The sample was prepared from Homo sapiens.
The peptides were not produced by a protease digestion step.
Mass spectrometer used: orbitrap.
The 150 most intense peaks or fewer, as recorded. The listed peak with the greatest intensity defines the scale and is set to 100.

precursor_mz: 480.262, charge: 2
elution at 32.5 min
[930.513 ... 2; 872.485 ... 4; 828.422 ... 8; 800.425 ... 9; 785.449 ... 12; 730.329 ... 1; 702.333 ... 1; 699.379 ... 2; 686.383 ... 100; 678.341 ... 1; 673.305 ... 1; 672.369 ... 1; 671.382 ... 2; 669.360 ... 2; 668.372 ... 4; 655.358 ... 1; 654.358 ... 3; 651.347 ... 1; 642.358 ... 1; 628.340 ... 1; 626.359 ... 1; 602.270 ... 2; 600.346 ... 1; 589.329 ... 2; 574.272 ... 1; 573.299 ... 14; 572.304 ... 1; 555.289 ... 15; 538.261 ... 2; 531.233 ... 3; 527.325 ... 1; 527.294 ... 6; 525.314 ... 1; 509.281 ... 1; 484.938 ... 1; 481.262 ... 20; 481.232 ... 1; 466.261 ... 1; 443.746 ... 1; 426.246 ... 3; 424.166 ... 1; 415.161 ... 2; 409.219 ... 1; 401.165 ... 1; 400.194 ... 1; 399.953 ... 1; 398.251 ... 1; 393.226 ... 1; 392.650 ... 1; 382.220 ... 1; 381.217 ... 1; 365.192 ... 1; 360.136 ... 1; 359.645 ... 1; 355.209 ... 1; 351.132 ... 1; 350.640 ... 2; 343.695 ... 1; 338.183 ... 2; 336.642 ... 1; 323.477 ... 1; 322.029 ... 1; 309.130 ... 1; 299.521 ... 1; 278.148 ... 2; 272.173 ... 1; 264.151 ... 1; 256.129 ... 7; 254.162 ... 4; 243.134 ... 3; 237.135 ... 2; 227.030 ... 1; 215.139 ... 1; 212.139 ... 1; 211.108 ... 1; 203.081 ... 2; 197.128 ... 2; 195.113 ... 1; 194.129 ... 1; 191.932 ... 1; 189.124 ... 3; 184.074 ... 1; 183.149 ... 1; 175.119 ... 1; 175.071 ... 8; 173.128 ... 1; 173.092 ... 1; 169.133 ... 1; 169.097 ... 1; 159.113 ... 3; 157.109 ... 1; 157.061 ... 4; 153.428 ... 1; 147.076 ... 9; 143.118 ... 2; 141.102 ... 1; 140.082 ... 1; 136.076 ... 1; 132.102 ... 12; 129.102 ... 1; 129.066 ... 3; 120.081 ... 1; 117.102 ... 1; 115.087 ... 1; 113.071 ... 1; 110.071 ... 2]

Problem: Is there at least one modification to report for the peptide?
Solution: None to report.

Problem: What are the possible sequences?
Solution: SSVPRTAEL - confident, 99%

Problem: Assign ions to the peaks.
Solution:
- y1, 132.102
- a2, 147.076
- b2-H2O, 157.061
- int. VP-CO, 169.133
- int. TA, 173.092
- b2, 175.071
- int. VP, 197.128
- y2-H2O, 243.134
- int. PR, 254.162
- b3-H2O, 256.129
- b5++, 264.151
- y6++, 343.695
- int. PRT, 355.209
- y7++, 393.226
- int. PRTA, 426.246
- b5-H2O, 509.281
- b5, 527.294
- int. PRTAE, 555.289
- y5-NH3, 572.304
- y5, 589.329
- a6, 600.346
- b6, 628.340
- y6-H2O, 668.372
- y6-NH3, 669.360
- a7, 671.382
- y6, 686.383
- b7, 699.379
- y7, 785.449
- a8, 800.425
- b8, 828.422
- y8, 872.485

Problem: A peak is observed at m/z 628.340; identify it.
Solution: Ion b6 is the peak at m/z 628.340: the first 6 residues (SSVPRT), charge 1+.

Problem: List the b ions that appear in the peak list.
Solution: b2, b5, b6, b7 and b8.

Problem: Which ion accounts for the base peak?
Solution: m/z 686.383 represents y6, namely the last 6 residues (PRTAEL), charge 1+.